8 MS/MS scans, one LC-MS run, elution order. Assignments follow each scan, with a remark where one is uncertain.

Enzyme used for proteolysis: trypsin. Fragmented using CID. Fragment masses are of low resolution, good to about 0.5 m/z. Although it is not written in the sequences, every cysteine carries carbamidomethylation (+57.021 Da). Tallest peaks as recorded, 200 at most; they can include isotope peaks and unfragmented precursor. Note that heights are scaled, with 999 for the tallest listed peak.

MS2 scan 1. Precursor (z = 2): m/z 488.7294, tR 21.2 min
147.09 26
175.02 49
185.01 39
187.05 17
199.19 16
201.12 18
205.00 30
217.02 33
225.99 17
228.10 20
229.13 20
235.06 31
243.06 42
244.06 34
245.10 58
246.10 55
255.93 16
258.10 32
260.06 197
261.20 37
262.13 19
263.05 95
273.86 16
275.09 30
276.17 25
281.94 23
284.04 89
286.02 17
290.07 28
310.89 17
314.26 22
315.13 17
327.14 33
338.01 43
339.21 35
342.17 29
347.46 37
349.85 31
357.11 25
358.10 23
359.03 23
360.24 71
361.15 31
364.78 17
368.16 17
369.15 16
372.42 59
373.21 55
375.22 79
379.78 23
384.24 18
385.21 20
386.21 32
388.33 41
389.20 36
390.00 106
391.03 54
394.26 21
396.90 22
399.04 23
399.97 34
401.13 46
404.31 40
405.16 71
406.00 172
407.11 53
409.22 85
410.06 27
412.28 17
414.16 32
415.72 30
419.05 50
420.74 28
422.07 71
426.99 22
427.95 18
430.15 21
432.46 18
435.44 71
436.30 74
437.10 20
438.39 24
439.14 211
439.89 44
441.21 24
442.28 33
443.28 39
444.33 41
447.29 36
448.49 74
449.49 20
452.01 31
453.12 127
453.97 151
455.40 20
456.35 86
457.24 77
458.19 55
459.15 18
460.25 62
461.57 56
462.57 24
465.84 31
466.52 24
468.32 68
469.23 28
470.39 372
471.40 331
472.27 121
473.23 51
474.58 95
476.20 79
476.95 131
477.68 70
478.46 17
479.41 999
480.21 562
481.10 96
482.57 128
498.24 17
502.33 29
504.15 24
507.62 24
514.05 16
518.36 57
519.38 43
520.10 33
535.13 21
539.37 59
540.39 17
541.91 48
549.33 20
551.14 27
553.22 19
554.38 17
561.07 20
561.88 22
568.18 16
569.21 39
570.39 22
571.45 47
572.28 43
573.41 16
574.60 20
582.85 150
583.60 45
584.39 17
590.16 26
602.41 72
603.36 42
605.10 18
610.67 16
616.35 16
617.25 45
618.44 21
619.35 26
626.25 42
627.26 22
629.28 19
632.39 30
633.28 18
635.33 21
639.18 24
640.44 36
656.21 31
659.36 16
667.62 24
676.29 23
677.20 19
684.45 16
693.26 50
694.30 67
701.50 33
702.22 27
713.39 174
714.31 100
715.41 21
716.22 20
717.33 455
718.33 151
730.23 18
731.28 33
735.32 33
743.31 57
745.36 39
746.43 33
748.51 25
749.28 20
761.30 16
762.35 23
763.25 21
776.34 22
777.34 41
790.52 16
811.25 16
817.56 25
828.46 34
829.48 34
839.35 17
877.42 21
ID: VCDEINAR
Confidence: 0.95
Elemental formula: C38H65N13O15S
What each peak is:
- precursor-H2O++, 479.41
- y6, 717.33
- y7++, 439.14
- b2, 260.06
- b6-H2O, 713.39
- y6 13C, 718.33
- y4-NH3, 456.35
- b3, 375.22
- y3, 360.24
- b5, 617.25
- b6, 731.28
- b4, 504.15
- y7, 877.42
- b5 13C, 618.44

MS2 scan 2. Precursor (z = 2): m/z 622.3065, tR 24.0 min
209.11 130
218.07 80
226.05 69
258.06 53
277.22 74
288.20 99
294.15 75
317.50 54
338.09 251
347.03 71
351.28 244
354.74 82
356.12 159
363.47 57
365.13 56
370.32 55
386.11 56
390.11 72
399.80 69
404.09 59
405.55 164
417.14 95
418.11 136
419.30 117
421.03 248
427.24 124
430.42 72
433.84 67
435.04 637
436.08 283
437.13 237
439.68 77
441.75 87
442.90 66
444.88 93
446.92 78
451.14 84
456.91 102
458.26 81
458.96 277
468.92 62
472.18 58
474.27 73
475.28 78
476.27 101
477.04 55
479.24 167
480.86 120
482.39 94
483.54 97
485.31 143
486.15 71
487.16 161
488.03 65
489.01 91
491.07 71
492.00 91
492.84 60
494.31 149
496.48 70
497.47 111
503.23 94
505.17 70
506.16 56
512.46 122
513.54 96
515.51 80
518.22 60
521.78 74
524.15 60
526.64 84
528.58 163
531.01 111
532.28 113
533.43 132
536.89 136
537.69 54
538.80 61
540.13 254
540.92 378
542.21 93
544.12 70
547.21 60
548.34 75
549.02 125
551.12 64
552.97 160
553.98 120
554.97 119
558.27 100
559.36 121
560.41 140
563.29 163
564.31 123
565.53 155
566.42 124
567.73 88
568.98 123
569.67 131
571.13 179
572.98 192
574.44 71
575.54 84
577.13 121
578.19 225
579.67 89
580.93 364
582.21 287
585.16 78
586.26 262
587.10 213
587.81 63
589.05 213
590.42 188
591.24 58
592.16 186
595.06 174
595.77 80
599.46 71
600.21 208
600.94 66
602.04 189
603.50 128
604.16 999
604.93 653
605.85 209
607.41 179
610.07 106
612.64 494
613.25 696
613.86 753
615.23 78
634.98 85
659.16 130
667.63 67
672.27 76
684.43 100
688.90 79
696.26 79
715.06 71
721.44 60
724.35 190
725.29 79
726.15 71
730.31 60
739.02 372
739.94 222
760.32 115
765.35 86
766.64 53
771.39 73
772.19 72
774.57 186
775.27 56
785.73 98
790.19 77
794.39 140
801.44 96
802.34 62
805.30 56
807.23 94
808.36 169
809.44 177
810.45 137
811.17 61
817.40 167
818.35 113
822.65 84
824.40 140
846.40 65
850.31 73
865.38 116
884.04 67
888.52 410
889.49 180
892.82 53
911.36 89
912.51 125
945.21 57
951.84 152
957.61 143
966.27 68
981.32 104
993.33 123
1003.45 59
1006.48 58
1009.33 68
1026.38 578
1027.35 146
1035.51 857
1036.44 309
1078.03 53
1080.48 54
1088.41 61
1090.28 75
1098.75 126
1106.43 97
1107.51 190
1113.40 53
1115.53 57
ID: HAFAQENLDAK
Confidence: 0.90
Elemental formula: C54H82N16O18
What each peak is:
- y9, 1035.51
- precursor-H2O++, 613.25
- b9, 1026.38
- y8, 888.52
- y9 13C, 1036.44
- b3-H2O, 338.09
- y8 13C, 889.49
- y7, 817.40
- b3, 356.12
- b9 13C, 1027.35
- y5, 560.41
- b2, 209.11
- b4, 427.24
- y7 13C, 818.35
- b6, 684.43
- y10, 1106.43
- b8, 911.36
- y2, 218.07
- b10-NH3, 1080.48

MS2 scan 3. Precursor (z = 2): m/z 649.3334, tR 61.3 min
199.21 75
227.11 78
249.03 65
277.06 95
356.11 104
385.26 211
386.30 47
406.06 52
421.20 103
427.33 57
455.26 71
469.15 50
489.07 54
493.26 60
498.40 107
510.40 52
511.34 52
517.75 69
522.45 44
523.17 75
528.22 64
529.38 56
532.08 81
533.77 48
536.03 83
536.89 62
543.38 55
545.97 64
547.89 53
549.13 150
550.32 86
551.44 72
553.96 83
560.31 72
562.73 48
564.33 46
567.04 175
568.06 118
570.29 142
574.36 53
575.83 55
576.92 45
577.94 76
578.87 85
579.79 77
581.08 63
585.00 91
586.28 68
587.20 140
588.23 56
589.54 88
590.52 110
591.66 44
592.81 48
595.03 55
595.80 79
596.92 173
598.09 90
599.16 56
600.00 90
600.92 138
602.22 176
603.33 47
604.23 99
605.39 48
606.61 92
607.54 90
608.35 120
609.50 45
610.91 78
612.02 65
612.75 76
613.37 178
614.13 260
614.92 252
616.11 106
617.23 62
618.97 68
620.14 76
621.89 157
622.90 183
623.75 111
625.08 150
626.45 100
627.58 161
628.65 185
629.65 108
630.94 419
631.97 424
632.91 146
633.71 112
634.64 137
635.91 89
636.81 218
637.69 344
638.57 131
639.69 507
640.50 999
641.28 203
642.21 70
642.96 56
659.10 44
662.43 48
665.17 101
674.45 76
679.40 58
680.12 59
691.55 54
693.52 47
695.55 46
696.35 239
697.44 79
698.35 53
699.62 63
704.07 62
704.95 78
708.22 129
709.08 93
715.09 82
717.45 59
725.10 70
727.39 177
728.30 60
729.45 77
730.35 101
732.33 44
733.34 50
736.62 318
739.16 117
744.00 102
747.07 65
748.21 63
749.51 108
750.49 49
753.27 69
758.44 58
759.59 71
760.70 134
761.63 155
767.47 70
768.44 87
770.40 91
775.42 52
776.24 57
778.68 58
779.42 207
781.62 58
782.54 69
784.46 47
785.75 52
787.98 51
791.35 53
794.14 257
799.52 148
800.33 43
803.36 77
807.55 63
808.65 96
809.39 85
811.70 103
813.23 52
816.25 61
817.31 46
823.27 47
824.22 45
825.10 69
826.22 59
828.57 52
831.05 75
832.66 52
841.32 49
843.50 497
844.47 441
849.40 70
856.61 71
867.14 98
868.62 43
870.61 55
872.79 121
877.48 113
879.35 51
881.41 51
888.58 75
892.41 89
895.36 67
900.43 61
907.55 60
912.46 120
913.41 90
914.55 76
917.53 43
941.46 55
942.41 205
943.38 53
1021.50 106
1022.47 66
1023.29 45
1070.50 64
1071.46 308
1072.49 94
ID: LIEVFFQNCK
Confidence: 0.85
Elemental formula: C60H92N14O16S
What each peak is:
- precursor-H2O++, 640.50
- y6, 843.50
- y8, 1071.46
- y5, 696.35
- y7, 942.41
- b5, 602.22
- y4, 549.13
- b7, 877.48
- b6, 749.51
- b3, 356.11
- y3, 421.20
- y8 13C, 1072.49
- y5 13C, 697.44
- b2, 227.11
- b4, 455.26
- y7 13C, 943.38
- b6 13C, 750.49
- b5 13C, 603.33

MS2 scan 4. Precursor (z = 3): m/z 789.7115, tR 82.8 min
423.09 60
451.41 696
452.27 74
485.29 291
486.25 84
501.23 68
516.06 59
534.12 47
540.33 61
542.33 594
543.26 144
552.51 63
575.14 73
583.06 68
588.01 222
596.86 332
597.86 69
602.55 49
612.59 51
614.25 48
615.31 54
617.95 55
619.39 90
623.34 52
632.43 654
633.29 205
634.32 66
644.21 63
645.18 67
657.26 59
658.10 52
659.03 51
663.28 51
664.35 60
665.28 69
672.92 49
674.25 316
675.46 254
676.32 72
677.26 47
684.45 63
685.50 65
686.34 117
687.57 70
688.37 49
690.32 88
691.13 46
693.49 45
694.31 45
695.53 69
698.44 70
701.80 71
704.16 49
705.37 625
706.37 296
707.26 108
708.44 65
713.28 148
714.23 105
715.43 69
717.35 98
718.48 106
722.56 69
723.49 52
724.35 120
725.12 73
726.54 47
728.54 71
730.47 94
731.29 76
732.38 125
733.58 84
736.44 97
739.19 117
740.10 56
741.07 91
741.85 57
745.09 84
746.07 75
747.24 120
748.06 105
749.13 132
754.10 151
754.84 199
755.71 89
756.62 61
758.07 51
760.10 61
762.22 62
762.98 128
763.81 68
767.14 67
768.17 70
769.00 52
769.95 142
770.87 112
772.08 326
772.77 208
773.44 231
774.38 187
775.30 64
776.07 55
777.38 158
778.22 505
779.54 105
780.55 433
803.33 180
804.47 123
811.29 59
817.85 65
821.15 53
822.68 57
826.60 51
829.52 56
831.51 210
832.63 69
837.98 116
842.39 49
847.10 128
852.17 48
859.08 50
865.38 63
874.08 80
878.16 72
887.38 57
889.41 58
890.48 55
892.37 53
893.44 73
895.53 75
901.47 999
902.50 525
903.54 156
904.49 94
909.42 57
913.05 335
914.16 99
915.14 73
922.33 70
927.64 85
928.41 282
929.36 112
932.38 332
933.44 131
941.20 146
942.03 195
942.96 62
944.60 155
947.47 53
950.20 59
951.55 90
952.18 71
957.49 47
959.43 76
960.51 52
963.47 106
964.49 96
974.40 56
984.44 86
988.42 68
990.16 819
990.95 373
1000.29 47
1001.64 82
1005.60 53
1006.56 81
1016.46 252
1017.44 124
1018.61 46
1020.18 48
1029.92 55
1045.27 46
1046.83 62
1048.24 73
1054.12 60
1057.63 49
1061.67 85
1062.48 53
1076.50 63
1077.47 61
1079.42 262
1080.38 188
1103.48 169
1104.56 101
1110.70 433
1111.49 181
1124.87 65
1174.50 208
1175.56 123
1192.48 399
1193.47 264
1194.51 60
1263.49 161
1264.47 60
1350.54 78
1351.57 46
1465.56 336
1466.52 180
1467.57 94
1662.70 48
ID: unassigned

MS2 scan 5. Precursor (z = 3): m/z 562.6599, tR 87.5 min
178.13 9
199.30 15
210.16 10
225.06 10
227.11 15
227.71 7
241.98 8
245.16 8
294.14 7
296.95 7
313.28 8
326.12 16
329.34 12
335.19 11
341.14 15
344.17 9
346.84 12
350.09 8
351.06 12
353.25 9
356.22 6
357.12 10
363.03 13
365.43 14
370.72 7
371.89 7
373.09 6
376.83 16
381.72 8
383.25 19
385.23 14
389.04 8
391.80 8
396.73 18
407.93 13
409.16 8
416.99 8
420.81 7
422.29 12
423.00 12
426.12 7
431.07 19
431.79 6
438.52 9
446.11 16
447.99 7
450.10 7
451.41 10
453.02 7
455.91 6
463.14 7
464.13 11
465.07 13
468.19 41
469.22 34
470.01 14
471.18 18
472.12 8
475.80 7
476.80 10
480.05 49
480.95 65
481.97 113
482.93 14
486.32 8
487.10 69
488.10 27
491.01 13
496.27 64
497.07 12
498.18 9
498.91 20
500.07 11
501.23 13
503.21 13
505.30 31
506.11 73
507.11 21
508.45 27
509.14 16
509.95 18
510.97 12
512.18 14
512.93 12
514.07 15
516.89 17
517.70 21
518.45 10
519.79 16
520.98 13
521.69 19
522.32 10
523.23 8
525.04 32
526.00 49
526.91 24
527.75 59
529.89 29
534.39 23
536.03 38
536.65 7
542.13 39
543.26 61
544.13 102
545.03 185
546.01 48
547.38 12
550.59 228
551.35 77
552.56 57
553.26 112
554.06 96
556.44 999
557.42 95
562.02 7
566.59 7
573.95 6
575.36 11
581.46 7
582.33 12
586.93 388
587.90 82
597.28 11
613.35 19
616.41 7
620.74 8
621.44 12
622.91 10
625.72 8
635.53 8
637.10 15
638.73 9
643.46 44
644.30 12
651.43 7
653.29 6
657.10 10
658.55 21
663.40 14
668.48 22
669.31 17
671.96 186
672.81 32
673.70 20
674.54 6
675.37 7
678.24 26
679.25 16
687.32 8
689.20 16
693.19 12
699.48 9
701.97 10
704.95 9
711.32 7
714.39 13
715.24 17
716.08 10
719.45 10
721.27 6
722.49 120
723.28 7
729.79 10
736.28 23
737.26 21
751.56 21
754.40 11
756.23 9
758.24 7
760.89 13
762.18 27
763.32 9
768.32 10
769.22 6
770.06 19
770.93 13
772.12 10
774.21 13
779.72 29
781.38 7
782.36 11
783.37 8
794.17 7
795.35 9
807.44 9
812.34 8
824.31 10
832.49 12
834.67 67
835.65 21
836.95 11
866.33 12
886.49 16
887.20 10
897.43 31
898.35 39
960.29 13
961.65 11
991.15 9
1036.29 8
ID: not identified

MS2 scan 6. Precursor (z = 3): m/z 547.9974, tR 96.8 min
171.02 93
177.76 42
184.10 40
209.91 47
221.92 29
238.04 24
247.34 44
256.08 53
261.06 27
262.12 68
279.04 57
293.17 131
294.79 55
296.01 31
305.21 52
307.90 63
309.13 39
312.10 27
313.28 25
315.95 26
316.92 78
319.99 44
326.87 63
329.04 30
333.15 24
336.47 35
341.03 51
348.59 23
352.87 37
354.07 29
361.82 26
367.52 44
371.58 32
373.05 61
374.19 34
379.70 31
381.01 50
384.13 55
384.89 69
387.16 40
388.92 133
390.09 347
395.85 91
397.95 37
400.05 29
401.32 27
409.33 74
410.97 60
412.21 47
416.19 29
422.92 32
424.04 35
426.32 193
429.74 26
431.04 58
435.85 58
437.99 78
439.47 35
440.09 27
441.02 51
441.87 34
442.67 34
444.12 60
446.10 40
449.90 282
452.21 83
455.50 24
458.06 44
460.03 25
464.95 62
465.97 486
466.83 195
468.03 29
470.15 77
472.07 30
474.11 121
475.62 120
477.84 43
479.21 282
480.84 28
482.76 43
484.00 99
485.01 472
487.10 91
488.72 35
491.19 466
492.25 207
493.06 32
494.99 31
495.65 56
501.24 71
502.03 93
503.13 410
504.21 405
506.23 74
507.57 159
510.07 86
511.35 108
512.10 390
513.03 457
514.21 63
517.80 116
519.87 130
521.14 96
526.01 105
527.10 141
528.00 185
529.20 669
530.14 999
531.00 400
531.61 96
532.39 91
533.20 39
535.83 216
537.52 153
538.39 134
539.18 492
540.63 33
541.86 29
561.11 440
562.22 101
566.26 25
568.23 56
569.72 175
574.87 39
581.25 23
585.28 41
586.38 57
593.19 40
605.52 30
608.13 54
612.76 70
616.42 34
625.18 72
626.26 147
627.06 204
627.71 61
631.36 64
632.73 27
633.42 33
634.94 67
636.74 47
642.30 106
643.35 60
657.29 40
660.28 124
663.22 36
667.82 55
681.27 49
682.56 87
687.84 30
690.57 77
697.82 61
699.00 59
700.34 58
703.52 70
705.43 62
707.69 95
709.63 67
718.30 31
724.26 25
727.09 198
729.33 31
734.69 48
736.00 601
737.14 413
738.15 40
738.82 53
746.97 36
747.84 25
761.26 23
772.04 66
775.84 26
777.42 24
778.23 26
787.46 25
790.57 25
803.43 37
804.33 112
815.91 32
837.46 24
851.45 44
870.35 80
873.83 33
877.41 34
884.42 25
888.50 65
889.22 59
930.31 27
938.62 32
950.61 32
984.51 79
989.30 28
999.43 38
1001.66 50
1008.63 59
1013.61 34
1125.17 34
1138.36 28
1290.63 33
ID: no reliable match

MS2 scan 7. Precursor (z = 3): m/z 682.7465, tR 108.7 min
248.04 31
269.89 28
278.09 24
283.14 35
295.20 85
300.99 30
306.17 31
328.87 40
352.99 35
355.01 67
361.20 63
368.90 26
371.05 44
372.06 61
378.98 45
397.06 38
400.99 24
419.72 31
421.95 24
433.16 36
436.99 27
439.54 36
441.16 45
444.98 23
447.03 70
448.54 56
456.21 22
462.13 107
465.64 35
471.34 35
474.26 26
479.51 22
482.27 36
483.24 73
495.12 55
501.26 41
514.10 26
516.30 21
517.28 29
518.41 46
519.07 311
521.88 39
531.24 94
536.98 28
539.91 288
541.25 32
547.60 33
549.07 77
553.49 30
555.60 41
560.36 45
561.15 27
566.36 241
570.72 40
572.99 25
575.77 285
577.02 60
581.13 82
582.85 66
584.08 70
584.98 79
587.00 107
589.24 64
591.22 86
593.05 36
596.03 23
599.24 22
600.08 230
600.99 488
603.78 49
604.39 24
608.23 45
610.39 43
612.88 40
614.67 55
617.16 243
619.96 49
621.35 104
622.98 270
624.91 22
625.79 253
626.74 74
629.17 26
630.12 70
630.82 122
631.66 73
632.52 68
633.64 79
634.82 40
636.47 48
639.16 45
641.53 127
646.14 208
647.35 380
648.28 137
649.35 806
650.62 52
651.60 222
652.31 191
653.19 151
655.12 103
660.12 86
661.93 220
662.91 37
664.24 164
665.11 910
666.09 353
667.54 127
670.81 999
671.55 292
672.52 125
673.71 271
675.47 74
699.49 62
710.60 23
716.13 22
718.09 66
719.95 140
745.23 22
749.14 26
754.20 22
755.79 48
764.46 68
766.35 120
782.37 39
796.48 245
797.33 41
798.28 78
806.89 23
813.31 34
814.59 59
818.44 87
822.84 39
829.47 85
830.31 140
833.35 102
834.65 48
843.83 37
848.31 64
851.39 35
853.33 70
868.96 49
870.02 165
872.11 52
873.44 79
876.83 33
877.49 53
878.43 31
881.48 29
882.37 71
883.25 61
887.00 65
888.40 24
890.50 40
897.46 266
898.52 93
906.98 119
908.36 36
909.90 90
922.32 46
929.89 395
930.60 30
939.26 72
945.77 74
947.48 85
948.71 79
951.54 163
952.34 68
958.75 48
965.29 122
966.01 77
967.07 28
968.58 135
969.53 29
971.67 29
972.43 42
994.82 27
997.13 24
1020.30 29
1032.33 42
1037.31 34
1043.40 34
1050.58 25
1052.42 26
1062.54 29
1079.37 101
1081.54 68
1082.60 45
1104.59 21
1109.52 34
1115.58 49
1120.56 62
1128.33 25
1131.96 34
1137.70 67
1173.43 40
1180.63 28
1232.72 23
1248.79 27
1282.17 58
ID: VASLPAIISLLATPYLLYK
Confidence: 0.90
Elemental formula: C100H164N20O25
What each peak is:
- b11++, 539.91
- b12++, 575.77
- y7, 897.46
- b13++, 625.79
- y6, 796.48
- b12-H2O++, 566.36
- b7, 652.31
- y8-NH3, 951.54
- y8, 968.58
- y11++, 641.53
- y7 13C, 898.52
- y8-NH3 13C, 952.34
- y6 13C, 797.33
- y8 13C, 969.53

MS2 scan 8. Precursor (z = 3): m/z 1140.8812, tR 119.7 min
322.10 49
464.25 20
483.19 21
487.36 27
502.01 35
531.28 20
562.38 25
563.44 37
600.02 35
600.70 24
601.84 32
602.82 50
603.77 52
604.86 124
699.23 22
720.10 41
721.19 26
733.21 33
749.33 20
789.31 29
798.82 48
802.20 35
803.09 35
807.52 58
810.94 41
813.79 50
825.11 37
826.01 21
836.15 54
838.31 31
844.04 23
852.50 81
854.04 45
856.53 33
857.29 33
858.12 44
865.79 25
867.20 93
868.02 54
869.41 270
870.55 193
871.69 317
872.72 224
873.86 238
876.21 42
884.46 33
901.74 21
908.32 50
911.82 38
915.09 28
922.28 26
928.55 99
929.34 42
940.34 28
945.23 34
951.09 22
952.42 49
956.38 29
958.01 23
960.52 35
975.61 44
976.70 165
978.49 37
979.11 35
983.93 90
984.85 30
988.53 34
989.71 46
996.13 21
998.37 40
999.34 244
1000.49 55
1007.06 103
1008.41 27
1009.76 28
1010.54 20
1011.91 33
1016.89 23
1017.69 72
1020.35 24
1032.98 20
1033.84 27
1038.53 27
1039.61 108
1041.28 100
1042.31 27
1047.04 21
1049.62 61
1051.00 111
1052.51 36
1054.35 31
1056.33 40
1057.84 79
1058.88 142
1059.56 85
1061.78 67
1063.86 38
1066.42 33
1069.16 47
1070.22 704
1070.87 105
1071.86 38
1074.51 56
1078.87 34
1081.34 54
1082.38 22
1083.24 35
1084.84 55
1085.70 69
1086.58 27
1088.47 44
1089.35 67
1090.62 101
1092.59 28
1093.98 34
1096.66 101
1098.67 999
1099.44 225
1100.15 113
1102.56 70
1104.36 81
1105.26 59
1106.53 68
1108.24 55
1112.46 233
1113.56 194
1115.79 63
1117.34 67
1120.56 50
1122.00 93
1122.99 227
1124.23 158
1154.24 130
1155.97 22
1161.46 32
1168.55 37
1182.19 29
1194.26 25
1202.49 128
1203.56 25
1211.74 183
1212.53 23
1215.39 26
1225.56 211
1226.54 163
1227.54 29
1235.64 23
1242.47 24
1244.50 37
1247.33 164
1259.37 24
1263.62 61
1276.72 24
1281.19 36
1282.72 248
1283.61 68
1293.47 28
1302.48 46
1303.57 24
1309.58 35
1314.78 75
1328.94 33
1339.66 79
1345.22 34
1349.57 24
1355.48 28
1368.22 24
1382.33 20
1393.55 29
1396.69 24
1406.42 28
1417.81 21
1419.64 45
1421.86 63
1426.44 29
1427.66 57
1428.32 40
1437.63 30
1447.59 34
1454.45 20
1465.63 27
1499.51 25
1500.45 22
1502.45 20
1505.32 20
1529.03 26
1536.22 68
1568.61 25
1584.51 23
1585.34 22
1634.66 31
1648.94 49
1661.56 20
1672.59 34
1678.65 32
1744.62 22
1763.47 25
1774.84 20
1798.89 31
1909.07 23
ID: (+42.01)-ASAEDQAAAAALLGGDPAAFDALLSTLM(+15.99)SASNADR
Confidence: 0.90
Elemental formula: C143H230N40O55S
What each peak is:
- y22++, 1098.67
- y21++, 1070.22
- y26++ or b14, 1282.72
- b11, 999.34
- b12, 1112.46
- b13, 1225.56
- b12 13C, 1113.56
- y24++, 1211.74
- y25++, 1247.33
- b13 13C, 1226.54
- y24-H2O++, 1202.49
- b23++, 1070.87
- y20++, 1041.28
- b10, 928.55
- y8, 867.20
- y19++, 983.93
- b15, 1339.66
- b11 13C, 1000.49
- y8 13C, 868.02
- y11, 1168.55
- y17, 1798.89
- y14, 1465.63